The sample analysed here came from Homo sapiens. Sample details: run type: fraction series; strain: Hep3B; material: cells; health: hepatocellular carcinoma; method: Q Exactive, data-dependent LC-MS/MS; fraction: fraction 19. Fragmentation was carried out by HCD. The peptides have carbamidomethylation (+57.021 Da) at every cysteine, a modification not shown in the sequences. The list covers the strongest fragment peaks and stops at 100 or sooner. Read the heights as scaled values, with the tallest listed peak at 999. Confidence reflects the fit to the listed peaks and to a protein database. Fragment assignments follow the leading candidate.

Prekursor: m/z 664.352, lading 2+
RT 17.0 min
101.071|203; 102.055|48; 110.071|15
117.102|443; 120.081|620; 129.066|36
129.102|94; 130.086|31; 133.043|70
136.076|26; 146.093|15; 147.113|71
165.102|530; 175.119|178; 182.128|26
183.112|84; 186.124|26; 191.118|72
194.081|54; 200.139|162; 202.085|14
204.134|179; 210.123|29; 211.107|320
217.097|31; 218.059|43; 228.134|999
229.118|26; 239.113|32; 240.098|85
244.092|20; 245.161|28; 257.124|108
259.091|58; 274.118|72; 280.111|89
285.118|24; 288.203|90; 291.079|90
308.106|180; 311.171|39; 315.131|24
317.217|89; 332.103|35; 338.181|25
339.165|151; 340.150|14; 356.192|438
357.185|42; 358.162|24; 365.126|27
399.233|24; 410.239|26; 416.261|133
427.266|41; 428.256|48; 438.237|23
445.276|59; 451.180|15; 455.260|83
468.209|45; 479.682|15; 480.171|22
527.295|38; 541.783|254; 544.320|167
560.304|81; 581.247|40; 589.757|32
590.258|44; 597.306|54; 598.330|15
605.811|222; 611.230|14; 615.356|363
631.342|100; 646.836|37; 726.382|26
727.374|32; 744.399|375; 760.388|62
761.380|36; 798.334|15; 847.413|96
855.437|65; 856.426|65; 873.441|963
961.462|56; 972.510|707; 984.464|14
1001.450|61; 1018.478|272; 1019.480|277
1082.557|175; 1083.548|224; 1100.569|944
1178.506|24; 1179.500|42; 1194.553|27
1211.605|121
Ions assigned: 101.071 Q immonium, 102.055 E immonium, 175.119 y1, 200.139 a2, 210.123 b2-H2O, 211.107 b2-NH3, 228.134 b2, 229.118 int(VE), 257.124 int(QQ), 259.091 int(EE), 288.203 y2, 338.181 b3-H2O, 339.165 b3-NH3, 340.150 int(VEE-H2O), 356.192 b3, 358.162 int(VEE), 399.233 y3-NH3, 416.261 y3, 427.266 a4, 438.237 b4-NH3, 455.260 b4, 527.295 y4-NH3, 541.783 y9-H2O++, 544.320 y4, 598.330 y5-NH3, 605.811 y10-H2O++, 615.356 y5, 726.382 y6-H2O, 727.374 y6-NH3, 744.399 y6, 855.437 y7-H2O, 873.441 y7, 972.510 y8, 1082.557 y9-H2O, 1083.548 y9-NH3, 1100.569 y9, 1211.605 y10-NH3
Proposed sequence: VQQVEEAQQLR
Chance of being right: 99%
Modifications: none
Formula: C55H94N18O20
Calculated mass: 1326.6892 Da
Matched intensity: 61%
Backbone bonds with an ion: 9 of 10
From protein: Golgi integral membrane protein 4 (GOLIM4, O00461)
Position in protein: 418-428
Organism: Homo sapiens
Neutral mass: 1326.689 Da
Residues the ladder does not order: V1-Q2